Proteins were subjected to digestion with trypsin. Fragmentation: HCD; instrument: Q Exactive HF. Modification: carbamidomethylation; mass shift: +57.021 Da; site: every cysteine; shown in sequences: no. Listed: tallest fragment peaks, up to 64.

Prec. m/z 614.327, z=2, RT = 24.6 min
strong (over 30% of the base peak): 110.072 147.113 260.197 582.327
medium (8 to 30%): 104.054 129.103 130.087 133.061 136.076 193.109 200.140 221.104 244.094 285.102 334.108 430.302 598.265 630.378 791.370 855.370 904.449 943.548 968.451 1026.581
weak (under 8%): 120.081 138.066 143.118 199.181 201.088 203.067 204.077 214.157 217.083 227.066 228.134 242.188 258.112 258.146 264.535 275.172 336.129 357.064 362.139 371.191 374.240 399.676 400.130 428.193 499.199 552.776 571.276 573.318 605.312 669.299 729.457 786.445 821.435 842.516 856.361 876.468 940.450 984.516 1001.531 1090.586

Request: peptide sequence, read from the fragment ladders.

The 2+ precursor ion, m/z 614.327, has neutral mass 1226.639 Da.

y ions in order from the C-terminus, measured from water plus a proton (19.018):
y1 147.113: +128.095 = K
y2 260.197: +113.084 = L/I
y4 430.302: +170.105 = a gap consistent with A + V, or G + L/I
y6 630.378: +200.076 = a gap consistent with A + E
y7 729.457: +99.079 = V
y9 943.548: +214.091 = a gap consistent with D + V
y10 1090.586: +147.038 = M(+15.99)
From the final y ion to the whole peptide (MH+): 137.06 = H

From a start of one proton (1.007), the b ions read from the N-terminal end:
b2 285.102: +284.095 = a gap consistent with H + M(+15.99)
b3 400.130: +115.028 = D
b4 499.199: +99.069 = V
b5 598.265: +99.066 = V
b6 669.299: +71.034 = A
b? 855.370: +186.071 = a gap consistent with W, or A + D, or E + G
b? 968.451: +113.081 = L/I
Whole peptide (MH+, less water) minus the last b ion: 241.19 = a gap consistent with K + L/I

Between the cleavages of b 669.299 and y 430.302, by the precursor mass: 129.05 = E
Between the cleavages of b 855.370 and y 430.302, by the precursor mass: 57.02 = G

HM(+15.99)DVVAEGIIK is the matched peptide, and its calculated mass is 1226.633 Da. The mass differences alone cannot distinguish L from I.

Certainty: 90%
Assigned peaks:
104.054: imm(M)
110.072: imm(H)
129.103: y1-18
130.087: y1-17
147.113: y1
201.088: internal AE
221.104: b2-64
242.188: y2-18
258.112: internal AEG
260.197: y2
285.102: b2
336.129: b3-64
362.139: internal M(+15.99)DV
371.191: internal AEGI
399.676: b7^2
400.130: b3
428.193: b8^2
430.302: y4
499.199: b4
582.327: p-64^2
598.265: b5
605.312: p-18^2
630.378: y6
669.299: b6
729.457: y7
791.370: b8-64
855.370: b8
904.449: b9-64
943.548: y9
968.451: b9
1026.581: y10-64
1090.586: y10